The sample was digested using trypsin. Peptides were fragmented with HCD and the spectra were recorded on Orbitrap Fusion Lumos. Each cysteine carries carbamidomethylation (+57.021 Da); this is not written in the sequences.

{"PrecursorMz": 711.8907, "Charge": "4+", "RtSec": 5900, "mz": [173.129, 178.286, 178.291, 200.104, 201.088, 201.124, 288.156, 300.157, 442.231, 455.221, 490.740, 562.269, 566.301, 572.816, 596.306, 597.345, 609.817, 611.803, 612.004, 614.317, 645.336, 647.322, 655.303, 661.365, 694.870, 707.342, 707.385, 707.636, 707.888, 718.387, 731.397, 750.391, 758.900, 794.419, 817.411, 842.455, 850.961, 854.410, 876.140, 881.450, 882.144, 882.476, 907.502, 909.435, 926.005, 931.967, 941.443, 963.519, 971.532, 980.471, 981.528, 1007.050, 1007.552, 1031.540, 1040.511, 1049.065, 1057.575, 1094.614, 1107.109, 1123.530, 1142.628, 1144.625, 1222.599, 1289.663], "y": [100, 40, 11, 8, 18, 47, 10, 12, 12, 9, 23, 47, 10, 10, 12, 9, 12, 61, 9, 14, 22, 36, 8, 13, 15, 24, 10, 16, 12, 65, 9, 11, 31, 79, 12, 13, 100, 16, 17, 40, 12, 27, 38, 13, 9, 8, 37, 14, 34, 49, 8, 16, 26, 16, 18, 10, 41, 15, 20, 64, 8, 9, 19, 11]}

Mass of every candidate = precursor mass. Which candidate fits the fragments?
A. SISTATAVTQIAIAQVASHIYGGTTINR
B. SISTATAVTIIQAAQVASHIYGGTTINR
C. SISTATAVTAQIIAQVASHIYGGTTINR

(C)

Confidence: 0.99
Labelled peaks: 173.129 is a2, 200.104 is internal AQ, 201.124 is b2, 288.156 is b3, 442.231 is b5-H2O, 566.301 is y10++, 609.817 is y11++, 614.317 is b7-H2O, 645.336 is y12++, 661.365 is y6, 694.870 is y13++, 707.385 is precursor-H2O++++, 707.636 is precursor-NH3++++, 707.888 is precursor-NH3++++ iso1, 718.387 is y7, 731.397 is b8, 750.391 is y14-NH3++, 758.900 is y14++, 794.419 is y15++, 842.455 is y16-NH3++, 850.961 is y16++, 881.450 is y8, 882.144 is y26+++, 882.476 is y26+++ iso1, 907.502 is y17++, 926.005 is b19++, 971.532 is y18++, 1007.050 is y19++, 1007.552 is y19++ iso1, 1031.540 is b11, 1049.065 is y20-NH3++, 1057.575 is y20++, 1107.109 is y21++, 1142.628 is y22++, 1144.625 is b12, 1289.663 is y12